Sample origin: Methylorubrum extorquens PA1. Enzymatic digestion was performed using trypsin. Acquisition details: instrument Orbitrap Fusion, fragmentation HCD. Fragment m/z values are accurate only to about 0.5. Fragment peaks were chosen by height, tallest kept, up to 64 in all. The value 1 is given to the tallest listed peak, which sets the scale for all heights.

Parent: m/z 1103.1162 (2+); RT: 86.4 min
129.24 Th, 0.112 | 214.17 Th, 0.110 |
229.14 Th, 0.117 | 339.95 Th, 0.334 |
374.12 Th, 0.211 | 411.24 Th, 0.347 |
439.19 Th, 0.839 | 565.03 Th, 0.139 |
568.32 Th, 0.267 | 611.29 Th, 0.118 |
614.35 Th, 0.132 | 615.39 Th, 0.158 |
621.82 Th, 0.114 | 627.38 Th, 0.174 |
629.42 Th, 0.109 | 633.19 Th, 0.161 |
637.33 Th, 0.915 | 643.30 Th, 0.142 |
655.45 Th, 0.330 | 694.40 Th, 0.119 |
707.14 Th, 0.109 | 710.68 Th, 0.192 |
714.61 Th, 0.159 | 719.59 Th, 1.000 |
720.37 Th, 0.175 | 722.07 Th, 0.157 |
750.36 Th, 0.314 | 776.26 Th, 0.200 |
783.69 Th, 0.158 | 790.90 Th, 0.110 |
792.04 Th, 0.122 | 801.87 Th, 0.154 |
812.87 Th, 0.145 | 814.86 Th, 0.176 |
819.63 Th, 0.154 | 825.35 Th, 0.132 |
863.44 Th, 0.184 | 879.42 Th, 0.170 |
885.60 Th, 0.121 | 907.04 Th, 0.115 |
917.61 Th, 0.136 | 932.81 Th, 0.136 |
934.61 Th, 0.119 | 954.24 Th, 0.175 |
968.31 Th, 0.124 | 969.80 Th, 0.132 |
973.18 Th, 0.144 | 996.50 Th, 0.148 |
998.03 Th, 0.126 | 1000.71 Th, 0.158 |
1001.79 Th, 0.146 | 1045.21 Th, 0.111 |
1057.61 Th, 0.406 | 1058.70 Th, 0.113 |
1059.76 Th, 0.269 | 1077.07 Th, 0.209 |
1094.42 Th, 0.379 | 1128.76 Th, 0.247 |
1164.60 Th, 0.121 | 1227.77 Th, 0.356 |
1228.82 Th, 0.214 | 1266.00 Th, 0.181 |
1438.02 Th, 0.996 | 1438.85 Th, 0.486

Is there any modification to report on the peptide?
Yes, the following: cyclisation to pyroglutamate on the N-terminus.

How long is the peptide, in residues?
Its length is 21 residues.

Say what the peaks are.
{"y3": 374.12, "y5": 615.39, "y6": 714.61, "y9": 1000.71, "y10": 1057.61, "y11": 1128.76, "y11^2": 565.03, "y12": 1227.77, "y12^2": 614.35, "y14": 1438.02, "y14^2": 719.59, "y15^2": 776.26, "y16^2": 819.63, "y19^2": 998.03, "b3": 339.95, "b4": 439.19, "b5": 568.32, "b6": 655.45, "b6-H2O": 637.33, "b7-H2O": 750.36, "b10-H2O": 1059.76, "a4": 411.24, "a6": 627.38, "parent-H2O^2": 1094.42, "y10 iso1": 1058.70, "y12 iso1": 1228.82, "y14 iso1": 1438.85}

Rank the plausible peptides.
[-17.0265]-QVEVESLPIVAGQSAVQIAKR (confident)

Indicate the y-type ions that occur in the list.
y3, y5, y6, y9, y10, y11, y12, y14, y15, y16 and y19.

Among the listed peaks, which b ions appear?
b3, b4, b5 and b6.

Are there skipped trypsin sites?
1 missed: after K20.